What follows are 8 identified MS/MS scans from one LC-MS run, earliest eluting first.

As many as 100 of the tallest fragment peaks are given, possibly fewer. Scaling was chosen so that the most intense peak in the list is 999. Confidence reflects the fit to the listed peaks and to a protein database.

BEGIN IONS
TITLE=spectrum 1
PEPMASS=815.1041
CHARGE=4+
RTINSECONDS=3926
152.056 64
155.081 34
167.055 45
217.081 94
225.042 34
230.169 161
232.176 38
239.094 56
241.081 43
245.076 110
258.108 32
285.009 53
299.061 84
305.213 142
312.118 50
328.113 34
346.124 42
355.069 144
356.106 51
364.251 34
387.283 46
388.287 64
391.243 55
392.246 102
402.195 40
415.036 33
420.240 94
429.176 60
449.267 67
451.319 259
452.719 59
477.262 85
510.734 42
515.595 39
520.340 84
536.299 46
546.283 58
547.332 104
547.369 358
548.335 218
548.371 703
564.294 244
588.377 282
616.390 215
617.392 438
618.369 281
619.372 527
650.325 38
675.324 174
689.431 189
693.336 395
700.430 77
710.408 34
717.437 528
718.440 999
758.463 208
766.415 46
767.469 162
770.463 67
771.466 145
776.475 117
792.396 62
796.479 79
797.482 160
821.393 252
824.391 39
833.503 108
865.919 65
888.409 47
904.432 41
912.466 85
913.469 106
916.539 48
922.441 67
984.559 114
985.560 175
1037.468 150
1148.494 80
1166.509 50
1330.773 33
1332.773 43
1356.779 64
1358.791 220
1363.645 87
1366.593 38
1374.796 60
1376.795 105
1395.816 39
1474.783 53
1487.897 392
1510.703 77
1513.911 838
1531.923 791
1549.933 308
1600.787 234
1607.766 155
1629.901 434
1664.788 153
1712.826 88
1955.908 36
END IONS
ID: (tmtpro)-DGSEQTDEEAEGPFS(ph)DDEM(ox)VTHK(tmtpro) [firm]
Calculated monoisotopic mass: 3256.3888 Da
Explained intensity: 23%
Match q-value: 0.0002
From protein: Receptor expression-enhancing protein 3 (Reep3, Q99KK1)
Fragment assignments: 693.336 (b4), 588.377 (y2), 451.319 (y1), 821.393 (b5), 564.294 (b3), 689.431 (y3), 675.324 (b4-H2O), 1607.766 (y11-H3PO4), 1664.788 (y12-H3PO4), 1037.468 (b7), 771.466 (y4-NH3), 305.213 (tag ion), 392.246 (a1), 420.240 (b1), 1363.645 (y9-H3PO4), 477.262 (b2), 1148.494 (b8-H2O), 1510.703 (y10-H3PO4), 449.267 (a2), 922.441 (b6), 546.283 (b3-H2O), 1166.509 (b8), 536.299 (a3), 346.124 (internal-TDE), 904.432 (b6-H2O), 1366.593 (b10), 328.113 (internal-TDE-H2O), 258.108 (internal-AEG)

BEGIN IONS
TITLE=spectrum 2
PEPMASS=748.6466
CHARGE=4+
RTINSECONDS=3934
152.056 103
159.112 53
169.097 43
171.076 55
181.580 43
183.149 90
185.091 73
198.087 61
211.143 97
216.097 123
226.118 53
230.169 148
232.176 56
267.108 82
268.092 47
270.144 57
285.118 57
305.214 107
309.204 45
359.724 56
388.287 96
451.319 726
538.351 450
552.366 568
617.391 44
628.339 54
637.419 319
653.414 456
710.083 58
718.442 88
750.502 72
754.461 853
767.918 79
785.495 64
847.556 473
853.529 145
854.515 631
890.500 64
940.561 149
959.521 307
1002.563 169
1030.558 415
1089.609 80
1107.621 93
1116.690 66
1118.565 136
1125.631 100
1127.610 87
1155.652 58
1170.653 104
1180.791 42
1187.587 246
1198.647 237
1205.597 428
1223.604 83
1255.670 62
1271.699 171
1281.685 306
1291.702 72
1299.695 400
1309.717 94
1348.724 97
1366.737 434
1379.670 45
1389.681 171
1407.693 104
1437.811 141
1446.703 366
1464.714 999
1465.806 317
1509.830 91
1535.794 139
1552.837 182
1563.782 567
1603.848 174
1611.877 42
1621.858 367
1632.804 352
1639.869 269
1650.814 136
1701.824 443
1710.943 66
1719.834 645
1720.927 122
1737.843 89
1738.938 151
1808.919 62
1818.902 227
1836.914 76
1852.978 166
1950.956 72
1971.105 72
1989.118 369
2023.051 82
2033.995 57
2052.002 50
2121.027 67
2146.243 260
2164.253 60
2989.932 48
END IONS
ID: (tmtpro)-GRAPVS(ph)PSSPSGVSSVNTSVTTTK(tmtpro) [firm]
Calculated monoisotopic mass: 2990.5571 Da
Explained intensity: 57%
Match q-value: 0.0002
From protein: Golgin subfamily A member 5 (Golga5, Q9QYE6)
Fragment assignments: 1464.714 (b12), 754.461 (y4), 451.319 (y1), 1719.834 (b15-H2O), 854.515 (b6-H3PO4), 552.366 (y2), 1563.782 (b13), 653.414 (y3), 1366.737 (b12-H3PO4), 1205.597 (b9-H2O), 1446.703 (b12-H2O), 1632.804 (b14-H2O), 1465.806 (b13-H3PO4), 1639.869 (b15-H3PO4), 1818.902 (b16-H2O), 1552.837 (b14-H3PO4), 1389.681 (b11-H2O), 1852.978 (b17-H3PO4), 1738.938 (b16-H3PO4), 940.561 (y6), 853.529 (y5), 1535.794 (a13), 1650.814 (b14), 1118.565 (b8-H2O), 216.097 (internal-NT), 305.214 (tag ion), 1407.693 (b11), 1125.631 (b9-H3PO4), 1309.717 (b11-H3PO4), 1509.830 (y12-H2O), 1737.843 (b15), 1223.604 (b9), 2023.051 (y18-NH3), 1836.914 (b16), 185.091 (internal-PS), 1950.956 (b17), 2121.027 (b19-H2O), 785.495 (b5), 1808.919 (a16), 198.087 (internal-NT-H2O), 1155.652 (y8), 2033.995 (b18-H2O), 2052.002 (b18), 169.097 (internal-AP)

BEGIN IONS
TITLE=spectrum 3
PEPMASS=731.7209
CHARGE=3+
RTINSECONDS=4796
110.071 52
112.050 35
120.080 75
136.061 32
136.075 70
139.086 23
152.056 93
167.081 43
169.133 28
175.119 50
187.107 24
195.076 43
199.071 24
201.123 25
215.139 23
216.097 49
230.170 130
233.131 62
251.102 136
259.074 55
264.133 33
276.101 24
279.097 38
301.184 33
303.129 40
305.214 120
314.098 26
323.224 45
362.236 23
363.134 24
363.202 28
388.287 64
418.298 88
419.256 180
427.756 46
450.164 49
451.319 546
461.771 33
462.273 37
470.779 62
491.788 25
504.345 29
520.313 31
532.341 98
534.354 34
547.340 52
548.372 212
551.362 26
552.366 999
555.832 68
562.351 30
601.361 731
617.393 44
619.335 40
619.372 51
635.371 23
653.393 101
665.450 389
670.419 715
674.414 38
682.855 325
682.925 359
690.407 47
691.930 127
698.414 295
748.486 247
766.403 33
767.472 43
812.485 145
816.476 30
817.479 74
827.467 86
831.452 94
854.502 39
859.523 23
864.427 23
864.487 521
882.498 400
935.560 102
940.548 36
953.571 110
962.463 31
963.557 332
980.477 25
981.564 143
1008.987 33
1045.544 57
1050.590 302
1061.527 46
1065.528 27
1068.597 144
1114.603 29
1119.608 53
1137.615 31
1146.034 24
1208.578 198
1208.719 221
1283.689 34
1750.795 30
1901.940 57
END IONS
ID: (tmtpro)-NLS(ph)PPSVSSQM(ox)ITK(tmtpro) [firm]
Calculated monoisotopic mass: 2192.1409 Da
Explained intensity: 44%
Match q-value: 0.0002
From protein: RING finger protein 214 (Rnf214, Q8BFU3)
Fragment assignments: 552.366 (y2), 601.361 (b3-H3PO4), 451.319 (y1), 882.498 (b6-H3PO4), 665.450 (y3), 698.414 (b4-H3PO4), 748.486 (y4-CH4SO), 419.256 (b1), 812.485 (y4), 1068.597 (b8-H3PO4), 981.564 (b7-H3PO4), 305.214 (tag ion), 532.341 (b2), 470.779 (y5++), 450.164 (internal-SSQM(ox)), 1061.527 (b7-H2O), 303.129 (internal-SSQ), 462.273 (y5-H2O++ 13C), 940.548 (y5), 1283.689 (b10-H3PO4), 534.354 (y2-H2O), 461.771 (y5-H2O++), 962.463 (b6-H2O), 504.345 (a2), 1114.603 (y7), 980.477 (b6), 363.134 (internal-SQM(ox))

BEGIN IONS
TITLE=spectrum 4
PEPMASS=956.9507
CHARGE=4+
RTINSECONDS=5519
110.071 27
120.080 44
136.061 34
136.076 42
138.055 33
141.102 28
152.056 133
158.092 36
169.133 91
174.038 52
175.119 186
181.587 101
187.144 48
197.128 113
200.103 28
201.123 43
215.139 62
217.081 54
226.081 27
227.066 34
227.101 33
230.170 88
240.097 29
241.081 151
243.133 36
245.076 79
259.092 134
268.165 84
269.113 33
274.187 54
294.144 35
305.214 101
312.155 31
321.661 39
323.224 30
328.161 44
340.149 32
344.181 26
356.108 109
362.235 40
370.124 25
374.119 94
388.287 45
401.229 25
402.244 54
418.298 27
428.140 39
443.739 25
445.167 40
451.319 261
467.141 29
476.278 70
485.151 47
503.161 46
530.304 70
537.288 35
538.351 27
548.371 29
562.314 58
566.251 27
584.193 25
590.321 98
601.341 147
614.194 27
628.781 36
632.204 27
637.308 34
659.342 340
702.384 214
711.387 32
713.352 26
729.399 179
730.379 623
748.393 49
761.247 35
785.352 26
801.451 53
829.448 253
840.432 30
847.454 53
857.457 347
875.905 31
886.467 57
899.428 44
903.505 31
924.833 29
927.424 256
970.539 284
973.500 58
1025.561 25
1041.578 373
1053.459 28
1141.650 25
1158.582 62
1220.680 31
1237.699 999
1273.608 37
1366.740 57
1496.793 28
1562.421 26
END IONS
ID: (tmtpro)-GNNS(ph)AVGSNADLTIEEDEEEEPVALQQAQQVR [firm]
Calculated monoisotopic mass: 3823.7710 Da
Explained intensity: 73%
From protein: Caveolae-associated protein 2 (Cavin2, Q63918)
Fragment assignments: 1237.699 (y11), 730.379 (b5-H3PO4), 1041.578 (y9), 857.457 (y7), 659.342 (b4-H3PO4), 970.539 (y8), 927.424 (b6), 829.448 (b6-H3PO4), 175.119 (y1), 729.399 (y6), 241.081 (internal-EE-H2O), 601.341 (y5), 259.092 (internal-EE), 197.128 (internal-PV), 356.108 (internal-EED-H2O), 305.214 (tag ion), 590.321 (b3), 374.119 (internal-EED), 169.133 (internal-PV-CO), 268.165 (internal-PVA), 245.076 (internal-ED), 530.304 (y4), 476.278 (b2), 1158.582 (b10-H3PO4), 215.139 (internal-LT), 973.500 (b8-H3PO4), 562.314 (y10-NH3++), 886.467 (b7-H3PO4), 1366.740 (y12), 217.081 (internal-ED-CO), 402.244 (y3), 274.187 (y2), 748.393 (y13++), 187.144 (internal-LT-CO), 503.161 (internal-EEDE), 899.428 (a6), 328.161 (internal-QQA), 362.235 (b1), 1273.608 (b11-H3PO4), 243.133 (internal-IE), 158.092 (y1-NH3), 227.066 (internal-ED-H2O), 227.101 (internal-EP), 1220.680 (y11-NH3), 840.432 (y7-NH3), 1053.459 (b8-H2O), 200.103 (internal-QA), 344.181 (internal-TIE)

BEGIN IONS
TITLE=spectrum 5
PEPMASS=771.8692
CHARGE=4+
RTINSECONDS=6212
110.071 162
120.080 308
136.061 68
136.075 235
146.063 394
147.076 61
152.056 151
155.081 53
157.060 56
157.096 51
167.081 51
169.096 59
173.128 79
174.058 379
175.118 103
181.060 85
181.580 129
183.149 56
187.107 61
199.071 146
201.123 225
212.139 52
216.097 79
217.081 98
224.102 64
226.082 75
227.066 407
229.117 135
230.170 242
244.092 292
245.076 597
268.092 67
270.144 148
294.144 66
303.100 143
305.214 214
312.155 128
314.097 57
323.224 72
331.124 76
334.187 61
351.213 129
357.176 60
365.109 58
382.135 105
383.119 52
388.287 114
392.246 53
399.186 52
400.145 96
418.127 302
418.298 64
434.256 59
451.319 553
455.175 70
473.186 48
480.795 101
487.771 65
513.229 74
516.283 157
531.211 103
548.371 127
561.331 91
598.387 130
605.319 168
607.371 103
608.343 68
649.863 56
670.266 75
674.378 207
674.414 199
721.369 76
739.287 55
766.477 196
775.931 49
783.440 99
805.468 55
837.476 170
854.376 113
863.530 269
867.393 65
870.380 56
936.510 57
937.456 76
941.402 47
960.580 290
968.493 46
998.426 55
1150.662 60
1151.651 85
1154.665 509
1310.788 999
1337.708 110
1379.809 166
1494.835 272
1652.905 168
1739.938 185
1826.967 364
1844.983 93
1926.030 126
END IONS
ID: (ac)-MEDIDQSSLVSSSADS(ph)PPRPPPAFK(tmtpro) [good]
Calculated monoisotopic mass: 3083.4483 Da
Explained intensity: 43%
From protein: Reticulon-4 (Rtn4, Q99P72)
Fragment assignments: 1310.788 (y9), 451.319 (y1), 146.063 (a1), 174.058 (b1), 1826.967 (y15-H3PO4), 120.080 (Imm-F), 418.127 (b3), 960.580 (y6), 1494.835 (y11-H3PO4), 863.530 (y5), 305.214 (tag ion), 766.477 (y4), 1739.938 (y14-H3PO4), 1652.905 (y13-H3PO4), 1379.809 (y10-H3PO4), 303.100 (b2), 598.387 (y2), 351.213 (internal-PPR), 1926.030 (y16-H3PO4), 607.371 (y8++), 531.211 (b4), 480.795 (y6++), 783.440 (y12-H3PO4++), 331.124 (internal-DQS), 357.176 (internal-IDQ), 473.186 (internal-EDID)

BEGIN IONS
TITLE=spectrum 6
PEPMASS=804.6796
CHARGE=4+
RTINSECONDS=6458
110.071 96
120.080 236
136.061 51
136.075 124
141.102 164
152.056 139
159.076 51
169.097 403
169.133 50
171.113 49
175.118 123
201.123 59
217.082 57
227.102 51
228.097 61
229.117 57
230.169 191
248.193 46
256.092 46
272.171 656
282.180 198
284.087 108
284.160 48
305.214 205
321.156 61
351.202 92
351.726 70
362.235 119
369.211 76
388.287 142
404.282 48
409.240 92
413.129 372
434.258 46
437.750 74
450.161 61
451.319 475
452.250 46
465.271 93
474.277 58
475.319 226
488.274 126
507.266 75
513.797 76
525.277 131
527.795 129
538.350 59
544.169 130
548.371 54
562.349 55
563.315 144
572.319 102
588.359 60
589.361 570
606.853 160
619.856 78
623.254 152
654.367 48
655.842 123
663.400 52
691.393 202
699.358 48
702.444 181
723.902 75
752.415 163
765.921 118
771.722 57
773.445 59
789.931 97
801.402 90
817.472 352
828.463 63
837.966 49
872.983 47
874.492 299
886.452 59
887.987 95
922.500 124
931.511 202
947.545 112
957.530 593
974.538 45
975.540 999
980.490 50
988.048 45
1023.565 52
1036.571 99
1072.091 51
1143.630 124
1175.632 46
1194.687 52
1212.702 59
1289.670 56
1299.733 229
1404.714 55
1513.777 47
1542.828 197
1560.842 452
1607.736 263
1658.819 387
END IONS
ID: (tmtpro)-GLNLDGTPALSTLGGFSPASK(tmtpro)PSS(ph)PR [good] or (tmtpro)-GLNLDGTPALSTLGGFSPASK(tmtpro)PS(ph)SPR [speculative]
Calculated monoisotopic mass: 3214.6884 Da
Explained intensity: 60%
From protein: Cyclin-L1 (Ccnl1, Q52KE7)
Fragment assignments (first sequence): 975.540 (b7), 272.171 (y2), 957.530 (b7-H2O), 589.361 (b3), 1560.842 (y13-H3PO4), 169.097 (internal-PA), 1658.819 (y13), 817.472 (b5), 874.492 (b6), 120.080 (Imm-F), 1299.733 (y10-H3PO4), 475.319 (b2), 305.214 (tag ion), 931.511 (y16-H3PO4++), 282.180 (internal-PAL), 702.444 (b4), 141.102 (internal-PA-CO), 752.415 (y12-H3PO4++), 606.853 (y9-H3PO4++), 623.254 (y5), 525.277 (y5-H3PO4), 1143.630 (b9), 655.842 (y9++), 175.118 (y1), 362.235 (b1), 947.545 (a7), 887.987 (y15-H3PO4++), 801.402 (y12++), 369.211 (internal-PALS), 723.902 (y11-H3PO4++), 1212.702 (y9-H3PO4), 201.123 (internal-LS), 886.452 (y14++), 229.117 (internal-LD), 1023.565 (y18-H3PO4++), 159.076 (internal-GT), 1072.091 (y19-H3PO4++), 980.490 (y16++), 171.113 (internal-LG), 699.358 (y10++), 988.048 (y17-H3PO4++)

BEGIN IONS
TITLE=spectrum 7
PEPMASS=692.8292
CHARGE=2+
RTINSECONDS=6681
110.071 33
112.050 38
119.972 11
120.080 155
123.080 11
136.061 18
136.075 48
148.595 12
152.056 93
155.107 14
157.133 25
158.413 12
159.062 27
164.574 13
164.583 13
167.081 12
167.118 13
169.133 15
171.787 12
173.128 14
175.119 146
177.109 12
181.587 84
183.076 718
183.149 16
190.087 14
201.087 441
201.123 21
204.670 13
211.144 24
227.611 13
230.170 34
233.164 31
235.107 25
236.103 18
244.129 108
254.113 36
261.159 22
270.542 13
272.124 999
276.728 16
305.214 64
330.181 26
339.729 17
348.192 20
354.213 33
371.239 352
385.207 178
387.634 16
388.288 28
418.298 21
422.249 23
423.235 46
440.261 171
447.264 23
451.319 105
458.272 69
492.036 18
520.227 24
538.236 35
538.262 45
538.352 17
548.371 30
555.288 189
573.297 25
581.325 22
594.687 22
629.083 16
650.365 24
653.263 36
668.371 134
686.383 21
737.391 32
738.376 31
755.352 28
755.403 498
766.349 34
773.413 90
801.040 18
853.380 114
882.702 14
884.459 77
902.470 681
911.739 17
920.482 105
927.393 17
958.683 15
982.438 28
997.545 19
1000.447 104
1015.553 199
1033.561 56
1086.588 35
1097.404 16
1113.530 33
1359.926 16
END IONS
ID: (ac)-SAALFSLDS(ph)PVR [firm]
Calculated monoisotopic mass: 1383.6435 Da
Explained intensity: 75%
From protein: CCAAT/enhancer-binding protein delta (Cebpd, Q00322)
Fragment assignments: 272.124 (b3), 183.076 (b2-H2O), 902.470 (y8-H3PO4), 755.403 (y7-H3PO4), 201.087 (b2), 371.239 (y3), 1015.553 (y9-H3PO4), 555.288 (y5-H3PO4), 385.207 (b4), 440.261 (y4-H3PO4), 120.080 (Imm-F), 175.119 (y1), 668.371 (y6-H3PO4), 853.380 (y7), 244.129 (a3), 1000.447 (y8), 653.263 (y5), 254.113 (b3-H2O), 1086.588 (y10-H3PO4), 538.236 (y4), 766.349 (y6), 354.213 (y3-NH3), 1113.530 (y9), 233.164 (internal-LF-CO), 982.438 (y8-H2O), 330.181 (internal-LFS-H2O), 235.107 (internal-FS), 520.227 (y4-H2O), 261.159 (internal-LF), 201.123 (internal-SL), 348.192 (internal-LFS), 173.128 (internal-SL-CO)

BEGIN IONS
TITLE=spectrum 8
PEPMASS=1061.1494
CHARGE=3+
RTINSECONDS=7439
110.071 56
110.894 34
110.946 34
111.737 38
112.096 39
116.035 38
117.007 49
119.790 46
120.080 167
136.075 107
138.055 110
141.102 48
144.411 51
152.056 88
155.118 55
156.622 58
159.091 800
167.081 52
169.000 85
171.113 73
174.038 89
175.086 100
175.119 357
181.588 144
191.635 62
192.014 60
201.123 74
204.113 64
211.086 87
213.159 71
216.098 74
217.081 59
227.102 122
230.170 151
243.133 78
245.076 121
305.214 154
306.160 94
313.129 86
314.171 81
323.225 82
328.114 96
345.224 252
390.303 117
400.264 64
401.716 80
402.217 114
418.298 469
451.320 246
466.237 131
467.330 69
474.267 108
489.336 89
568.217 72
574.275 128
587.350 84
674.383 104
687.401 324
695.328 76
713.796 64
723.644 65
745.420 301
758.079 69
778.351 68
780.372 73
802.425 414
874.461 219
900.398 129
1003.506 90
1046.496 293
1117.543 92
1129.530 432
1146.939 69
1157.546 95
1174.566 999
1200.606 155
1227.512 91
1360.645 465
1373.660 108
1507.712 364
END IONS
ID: (tmtpro)-IAS(ph)EDEDTVGSWFWGNEEASLEAVR [firm]
Calculated monoisotopic mass: 3180.4250 Da
Explained intensity: 61%
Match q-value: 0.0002
From protein: G-protein coupled receptor-associated sorting protein 1 (Gprasp1, Q5U4C1)
Fragment assignments: 1174.566 (y11), 159.091 (Imm-W), 418.298 (b1), 1360.645 (y12), 802.425 (b5-H3PO4), 1507.712 (y13), 175.119 (y1), 687.401 (b4-H3PO4), 745.420 (y7), 1046.496 (b7-H3PO4), 345.224 (y3), 874.461 (y8), 120.080 (Imm-F), 305.214 (tag ion), 900.398 (b5), 245.076 (internal-ED), 390.303 (a1), 474.267 (y4), 674.383 (y6), 1157.546 (y11-NH3), 1117.543 (y10), 1227.512 (b8-H2O), 1003.506 (y9), 489.336 (b2), 587.350 (y5), 314.171 (internal-LEA), 243.133 (internal-LE), 201.123 (internal-TV), 171.113 (internal-AV), 217.081 (internal-DT)

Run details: The biological source of the sample is Mus musculus. Sample details: material: chondrocytes; extract: phosphopeptide enriched (Fe-NTA); fraction: 01. The proteins had been digested by trypsin. Mass spectrometer used: Orbitrap Fusion Lumos.